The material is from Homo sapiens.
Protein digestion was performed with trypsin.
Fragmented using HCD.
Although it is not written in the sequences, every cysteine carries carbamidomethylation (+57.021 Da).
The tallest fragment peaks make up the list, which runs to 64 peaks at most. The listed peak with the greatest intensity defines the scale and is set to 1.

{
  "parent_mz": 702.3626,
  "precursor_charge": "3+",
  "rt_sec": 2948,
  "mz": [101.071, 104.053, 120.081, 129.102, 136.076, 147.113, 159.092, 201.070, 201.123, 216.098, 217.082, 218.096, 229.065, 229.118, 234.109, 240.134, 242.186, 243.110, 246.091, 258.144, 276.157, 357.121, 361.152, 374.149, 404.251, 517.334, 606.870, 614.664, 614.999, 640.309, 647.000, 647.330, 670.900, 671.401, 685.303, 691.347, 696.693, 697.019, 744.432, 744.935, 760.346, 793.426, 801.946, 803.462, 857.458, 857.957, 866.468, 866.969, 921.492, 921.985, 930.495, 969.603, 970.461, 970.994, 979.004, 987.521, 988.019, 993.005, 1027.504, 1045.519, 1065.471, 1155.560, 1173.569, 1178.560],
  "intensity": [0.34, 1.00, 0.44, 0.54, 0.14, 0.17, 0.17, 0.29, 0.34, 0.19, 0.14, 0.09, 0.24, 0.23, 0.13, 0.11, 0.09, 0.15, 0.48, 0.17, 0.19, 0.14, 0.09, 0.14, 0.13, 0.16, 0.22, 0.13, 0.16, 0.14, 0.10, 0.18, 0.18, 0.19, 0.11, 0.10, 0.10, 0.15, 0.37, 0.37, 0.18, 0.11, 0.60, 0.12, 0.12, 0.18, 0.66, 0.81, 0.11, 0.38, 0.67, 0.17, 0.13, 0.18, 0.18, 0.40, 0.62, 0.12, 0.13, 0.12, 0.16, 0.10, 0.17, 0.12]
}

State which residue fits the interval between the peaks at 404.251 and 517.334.
The step is 113.083; leucine or isoleucine (L/I) has residue mass 113.084 and matches it.

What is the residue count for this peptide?
A total of 17 residues.

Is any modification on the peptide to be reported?
Nope.

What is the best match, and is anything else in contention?
1) MNQEDFQSRPILELKEK	0.99

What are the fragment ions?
{"101.071": "imm(Q)", "104.053": "imm(M)", "120.081": "imm(F)", "129.102": "y1-H2O", "147.113": "y1", "216.098": "QS internal", "218.096": "a2", "229.065": "b2-NH3", "242.186": "LK internal", "243.110": "NQ internal", "246.091": "b2", "258.144": "y2-H2O", "276.157": "y2", "357.121": "b3-NH3", "374.149": "b3", "404.251": "y3", "517.334": "y4", "606.870": "y10^2+", "670.900": "y11^2+", "671.401": "y11^2+ 13C", "696.693": "parent-NH3^3+", "744.432": "y12^2+", "744.935": "y12^2+ 13C", "793.426": "y13-NH3^2+", "801.946": "y13^2+", "857.458": "y14-H2O^2+", "857.957": "y14-NH3^2+", "866.468": "y14^2+", "866.969": "y14^2+ 13C", "921.492": "y15-H2O^2+", "921.985": "y15-NH3^2+", "930.495": "y15^2+", "969.603": "y8", "979.004": "y16-NH3^2+", "987.521": "y16^2+", "988.019": "y16^2+ 13C"}

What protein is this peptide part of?
Engulfment and cell motility protein 1 (ELMO1, Q92556), residues 523 to 539.

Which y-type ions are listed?
y1, y2, y3, y4, y8, y10, y11, y12, y13, y14, y15 and y16.

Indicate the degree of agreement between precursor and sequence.
Error in ppm: +1.7 (calculated m/z 702.3614).